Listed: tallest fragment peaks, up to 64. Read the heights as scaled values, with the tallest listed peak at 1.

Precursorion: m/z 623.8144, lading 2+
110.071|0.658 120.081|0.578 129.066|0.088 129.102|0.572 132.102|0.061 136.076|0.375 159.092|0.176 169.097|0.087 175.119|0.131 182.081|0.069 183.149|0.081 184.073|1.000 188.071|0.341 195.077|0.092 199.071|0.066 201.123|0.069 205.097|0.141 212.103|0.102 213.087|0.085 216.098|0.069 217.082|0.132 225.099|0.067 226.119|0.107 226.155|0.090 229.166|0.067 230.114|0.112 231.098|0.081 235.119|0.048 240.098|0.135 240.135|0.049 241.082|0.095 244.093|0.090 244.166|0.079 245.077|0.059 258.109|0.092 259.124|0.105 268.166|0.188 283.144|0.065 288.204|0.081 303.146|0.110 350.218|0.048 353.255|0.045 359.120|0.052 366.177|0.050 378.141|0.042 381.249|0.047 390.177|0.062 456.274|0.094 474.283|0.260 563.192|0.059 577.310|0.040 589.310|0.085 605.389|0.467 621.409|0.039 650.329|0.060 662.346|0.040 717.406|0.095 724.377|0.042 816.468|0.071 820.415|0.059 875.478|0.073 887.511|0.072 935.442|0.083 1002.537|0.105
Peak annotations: y(2) +HF at 303.15; y(3) +S at 390.18; y(5) +FL at 650.33; y(7) +PK at 875.48; b(2) +QE at 258.11; b(2)-H2O at 240.10; b(2)-NH3 at 241.08; a(2) at 230.11; H immonium at 110.07; F immonium at 120.08
Sequences that fit: {"QENPKFLSHF": "almost certain, 99%"}
Calculated mass: 1245.6142 Da; Backbone bonds with an ion: 5 of 9; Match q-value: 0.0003; Neutral mass: 1245.614 Da; Residues whose order the peaks leave open: Q1-E2, P4-K5, F6-L7, H9-F10

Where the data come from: The material is from Homo sapiens. Note that the peptides were measured with no protease digestion. Data were collected on orbitrap.